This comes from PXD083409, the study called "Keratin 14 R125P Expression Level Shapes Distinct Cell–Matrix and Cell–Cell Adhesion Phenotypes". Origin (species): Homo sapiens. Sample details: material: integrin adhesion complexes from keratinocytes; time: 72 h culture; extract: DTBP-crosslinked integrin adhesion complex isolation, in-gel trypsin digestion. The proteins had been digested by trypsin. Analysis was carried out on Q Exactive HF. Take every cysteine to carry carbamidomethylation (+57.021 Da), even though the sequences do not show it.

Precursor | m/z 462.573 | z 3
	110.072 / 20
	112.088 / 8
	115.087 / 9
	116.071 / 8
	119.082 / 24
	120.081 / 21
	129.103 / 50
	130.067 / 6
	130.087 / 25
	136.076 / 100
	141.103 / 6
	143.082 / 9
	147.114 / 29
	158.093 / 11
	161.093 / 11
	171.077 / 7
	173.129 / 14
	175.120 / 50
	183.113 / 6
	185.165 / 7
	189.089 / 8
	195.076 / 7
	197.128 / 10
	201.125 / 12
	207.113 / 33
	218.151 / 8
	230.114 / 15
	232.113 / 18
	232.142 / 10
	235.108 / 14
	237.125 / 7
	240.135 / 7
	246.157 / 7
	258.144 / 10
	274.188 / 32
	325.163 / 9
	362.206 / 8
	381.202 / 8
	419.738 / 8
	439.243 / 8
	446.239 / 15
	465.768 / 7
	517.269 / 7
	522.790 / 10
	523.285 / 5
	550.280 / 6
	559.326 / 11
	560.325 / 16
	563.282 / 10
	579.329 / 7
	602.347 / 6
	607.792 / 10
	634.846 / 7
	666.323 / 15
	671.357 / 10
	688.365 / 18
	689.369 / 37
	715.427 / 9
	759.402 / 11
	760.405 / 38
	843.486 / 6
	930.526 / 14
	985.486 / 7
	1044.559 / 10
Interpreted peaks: none made
Rank 1: no reliable match
Precursor neutral mass: 1384.697 Da